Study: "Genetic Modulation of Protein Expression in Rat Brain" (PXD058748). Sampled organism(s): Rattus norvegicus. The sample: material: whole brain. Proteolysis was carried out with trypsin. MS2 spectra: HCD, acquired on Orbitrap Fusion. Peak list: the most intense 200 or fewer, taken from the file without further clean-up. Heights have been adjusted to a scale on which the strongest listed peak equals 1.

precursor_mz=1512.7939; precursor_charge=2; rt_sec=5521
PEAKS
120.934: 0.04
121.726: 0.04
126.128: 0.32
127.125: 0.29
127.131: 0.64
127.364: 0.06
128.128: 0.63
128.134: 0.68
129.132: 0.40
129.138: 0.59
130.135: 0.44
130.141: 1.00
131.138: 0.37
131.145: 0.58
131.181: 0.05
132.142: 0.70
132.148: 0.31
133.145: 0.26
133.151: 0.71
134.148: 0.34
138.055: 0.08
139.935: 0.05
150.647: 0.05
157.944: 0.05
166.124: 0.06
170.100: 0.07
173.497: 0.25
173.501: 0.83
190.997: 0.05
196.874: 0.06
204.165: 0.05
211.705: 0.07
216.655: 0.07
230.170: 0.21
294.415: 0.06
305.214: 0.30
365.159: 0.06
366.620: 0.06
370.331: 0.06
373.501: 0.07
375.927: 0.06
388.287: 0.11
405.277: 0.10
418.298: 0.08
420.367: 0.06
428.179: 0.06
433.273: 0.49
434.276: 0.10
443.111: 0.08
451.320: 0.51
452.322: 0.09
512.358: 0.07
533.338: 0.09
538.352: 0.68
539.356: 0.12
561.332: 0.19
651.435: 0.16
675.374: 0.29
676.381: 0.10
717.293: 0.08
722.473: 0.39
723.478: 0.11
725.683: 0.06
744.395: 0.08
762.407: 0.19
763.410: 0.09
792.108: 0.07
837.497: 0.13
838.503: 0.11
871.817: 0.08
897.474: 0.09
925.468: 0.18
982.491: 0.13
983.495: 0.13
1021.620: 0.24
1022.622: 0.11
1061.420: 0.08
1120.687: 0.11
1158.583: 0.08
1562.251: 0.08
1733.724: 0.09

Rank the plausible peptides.
(+304.21)-QQNSYGGFSSTQDTVVALDALSK(+304.21)
ID confidence: secure

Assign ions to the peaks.
tag reporter	130.141
tag reporter	133.151
tag reporter	132.142
tag reporter	128.134
y2	538.352
tag reporter	127.131
tag reporter	128.128
tag reporter	129.138
tag reporter	131.145
y1	451.320
b1	433.273
tag reporter	130.135
tag reporter	129.132
y4	722.473
tag reporter	131.138
tag reporter	134.148
tag reporter	126.128
tag reporter	132.148
tag ion	305.214
b3	675.374
tag reporter	127.125
tag reporter	133.145
y7	1021.620
b2	561.332
b4	762.407
b5	925.468
y3	651.435
b6 isotope	983.495
y5	837.497
b6	982.491
y2 isotope	539.356
y8	1120.687
y7 isotope	1022.622
y4 isotope	723.478
y5 isotope	838.503
a1	405.277
b1 isotope	434.276
b3 isotope	676.381
a2	533.338
b4 isotope	763.410
a5	897.474
y1 isotope	452.322
b4-H2O	744.395

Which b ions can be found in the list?
b1, b2, b3, b4, b5 and b6.